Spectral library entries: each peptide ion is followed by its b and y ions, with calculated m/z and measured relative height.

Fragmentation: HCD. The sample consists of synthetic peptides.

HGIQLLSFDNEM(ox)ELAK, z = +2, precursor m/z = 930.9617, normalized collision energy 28
147.113 [239] "y1"
195.088 [901] "b2"
218.150 [393] "y2"
308.172 [686] "b3"
331.234 [272] "y3"
436.230 [591] "b4"
460.277 [136] "y4"
549.314 [808] "b5"
607.312 [158] "y5"
627.809 [191] "b11²⁺"
662.398 [999] "b6"
701.327 [82] "b12²⁺"
749.430 [236] "b7"
765.848 [89] "b13²⁺"
850.398 [194] "y7"
896.499 [136] "b8"
965.424 [187] "y8"
1011.526 [207] "b9"
1112.493 [280] "y9"
1125.569 [132] "b10"
1199.525 [739] "y10"
1254.611 [257] "b11"
1312.609 [390] "y11"
1401.647 [79] "b12"
1425.693 [261] "y12"
1530.689 [125] "b13"
1553.752 [165] "y13"
1643.773 [111] "b14"
1666.836 [164] "y14"
1714.811 [105] "b15"
1723.857 [81] "y15"

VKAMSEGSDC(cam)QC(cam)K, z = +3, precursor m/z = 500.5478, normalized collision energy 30
147.113 [279] "y1"
228.171 [248] "b2"
298.120 [181] "y4²⁺"
299.208 [81] "b3"
307.143 [640] "y2"
323.665 [71] "b6²⁺"
352.176 [17] "b7²⁺"
355.633 [231] "y5²⁺"
395.692 [13] "b8²⁺"
399.149 [170] "y6²⁺"
427.660 [87] "y7²⁺"
430.248 [142] "b4"
435.202 [275] "y3"
453.205 [32] "b9²⁺"
517.280 [119] "b5"
535.698 [18] "y9²⁺"
595.233 [984] "y4"
597.250 [58] "b11²⁺"
601.218 [15] "y10²⁺"
646.323 [141] "b6"
700.784 [221] "y12²⁺"
703.344 [218] "b7"
710.260 [999] "y5"
790.376 [46] "b8"
797.292 [363] "y6"
854.313 [667] "y7"
905.403 [83] "b9"
983.356 [44] "y8"
1065.434 [12] "b10"
1070.388 [83] "y9"

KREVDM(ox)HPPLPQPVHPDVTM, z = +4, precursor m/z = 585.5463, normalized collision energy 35
150.058 [999] "y1"
251.106 [198] "y2"
285.203 [16] "b2"
407.213 [40] "b10³⁺"
448.221 [8] "y8²⁺"
456.721 [208] "b7²⁺"
482.250 [36] "b12³⁺"
505.248 [177] "b8²⁺"
553.774 [92] "b9²⁺"
562.254 [26] "y5"
593.310 [103] "b15³⁺"
610.316 [548] "b10²⁺"
628.341 [231] "b5"
658.843 [26] "b11²⁺"
664.004 [398] "b17³⁺"
697.026 [100] "b18³⁺"
722.872 [168] "b12²⁺"
730.709 [31] "b19³⁺"
771.398 [45] "b13²⁺"
775.377 [29] "b6"
820.932 [138] "b14²⁺"
889.462 [100] "b15²⁺"
895.434 [65] "y8"
912.436 [225] "b7"
1219.625 [14] "b10"